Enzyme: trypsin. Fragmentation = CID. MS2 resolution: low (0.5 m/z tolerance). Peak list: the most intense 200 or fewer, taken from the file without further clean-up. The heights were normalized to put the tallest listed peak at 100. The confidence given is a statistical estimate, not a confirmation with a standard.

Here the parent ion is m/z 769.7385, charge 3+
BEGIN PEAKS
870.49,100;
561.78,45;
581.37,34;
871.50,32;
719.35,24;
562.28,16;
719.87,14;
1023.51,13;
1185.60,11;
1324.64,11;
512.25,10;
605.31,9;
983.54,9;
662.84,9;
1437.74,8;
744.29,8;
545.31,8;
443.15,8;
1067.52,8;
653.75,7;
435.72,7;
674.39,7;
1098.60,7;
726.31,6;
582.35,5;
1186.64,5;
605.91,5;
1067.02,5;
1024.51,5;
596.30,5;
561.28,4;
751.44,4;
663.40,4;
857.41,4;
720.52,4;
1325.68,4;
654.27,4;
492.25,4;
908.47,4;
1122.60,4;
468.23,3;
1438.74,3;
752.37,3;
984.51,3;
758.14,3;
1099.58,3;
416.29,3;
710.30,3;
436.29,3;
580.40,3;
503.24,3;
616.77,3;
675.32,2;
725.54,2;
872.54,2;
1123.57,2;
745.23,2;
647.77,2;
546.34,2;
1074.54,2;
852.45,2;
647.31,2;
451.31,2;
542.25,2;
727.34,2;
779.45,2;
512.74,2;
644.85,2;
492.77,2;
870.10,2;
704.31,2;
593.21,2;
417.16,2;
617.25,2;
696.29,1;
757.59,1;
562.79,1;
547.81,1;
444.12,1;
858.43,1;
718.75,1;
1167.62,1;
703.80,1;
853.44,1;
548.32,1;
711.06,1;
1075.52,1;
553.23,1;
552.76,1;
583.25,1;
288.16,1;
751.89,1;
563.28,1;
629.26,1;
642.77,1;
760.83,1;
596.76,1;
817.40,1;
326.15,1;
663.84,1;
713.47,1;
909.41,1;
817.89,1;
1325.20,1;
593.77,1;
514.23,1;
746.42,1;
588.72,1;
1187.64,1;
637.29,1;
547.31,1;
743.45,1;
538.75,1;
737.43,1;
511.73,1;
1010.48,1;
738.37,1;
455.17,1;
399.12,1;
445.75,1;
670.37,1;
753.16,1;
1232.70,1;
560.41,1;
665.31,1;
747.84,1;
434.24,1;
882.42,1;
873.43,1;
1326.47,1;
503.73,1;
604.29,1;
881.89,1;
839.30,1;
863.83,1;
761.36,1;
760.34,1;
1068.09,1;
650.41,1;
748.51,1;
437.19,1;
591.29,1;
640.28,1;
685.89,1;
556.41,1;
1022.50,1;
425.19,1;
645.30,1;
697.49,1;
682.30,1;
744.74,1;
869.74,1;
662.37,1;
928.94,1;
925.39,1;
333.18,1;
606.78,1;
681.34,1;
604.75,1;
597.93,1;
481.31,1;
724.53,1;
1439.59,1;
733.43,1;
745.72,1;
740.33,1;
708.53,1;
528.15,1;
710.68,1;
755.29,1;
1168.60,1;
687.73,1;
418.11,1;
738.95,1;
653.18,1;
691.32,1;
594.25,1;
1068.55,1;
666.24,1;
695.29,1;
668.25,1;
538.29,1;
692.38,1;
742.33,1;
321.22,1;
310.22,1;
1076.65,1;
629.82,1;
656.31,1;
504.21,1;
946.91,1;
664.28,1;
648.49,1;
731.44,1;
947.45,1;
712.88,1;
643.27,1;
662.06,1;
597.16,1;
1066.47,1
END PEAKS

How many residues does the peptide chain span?
Peptide length = 17 residues.

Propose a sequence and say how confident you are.
[TMTpro]-YIPTEDVSDLPVEEQLR (confidence 0.99)

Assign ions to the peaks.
[(416.29, "y(3)"), (545.31, "y(4)"), (674.39, "y(5)"), (870.49, "y(7)"), (435.72, "y(7)++"), (983.54, "y(8)"), (492.25, "y(8)++"), (1098.60, "y(9)"), (1185.60, "y(10)"), (468.23, "b(1)"), (581.37, "b(2)"), (908.47, "b(5)"), (1023.51, "b(6)"), (512.25, "b(6)++"), (1122.60, "b(7)"), (561.78, "b(7)++"), (605.31, "b(8)++"), (1324.64, "b(9)"), (662.84, "b(9)++"), (1437.74, "b(10)"), (719.35, "b(10)++"), (1067.02, "b(16)++"), (596.30, "b(8)-H2O++"), (751.44, "a(4)"), (546.34, "y(4) isotope"), (582.35, "b(2) isotope"), (675.32, "y(5) isotope"), (871.50, "y(7) isotope"), (909.41, "b(5) isotope"), (984.51, "y(8) isotope"), (1024.51, "b(6) isotope"), (1099.58, "y(9) isotope"), (1123.57, "b(7) isotope"), (1186.64, "y(10) isotope"), (1438.74, "b(10) isotope")]

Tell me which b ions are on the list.
b1, b2, b5, b6, b7, b8, b9, b10 and b16.

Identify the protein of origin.
Baculoviral IAP repeat-containing protein 3 (BIRC3, Q13489), residues 533 to 549.

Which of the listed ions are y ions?
y3, y4, y5, y7, y8, y9 and y10.

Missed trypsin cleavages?
There are none.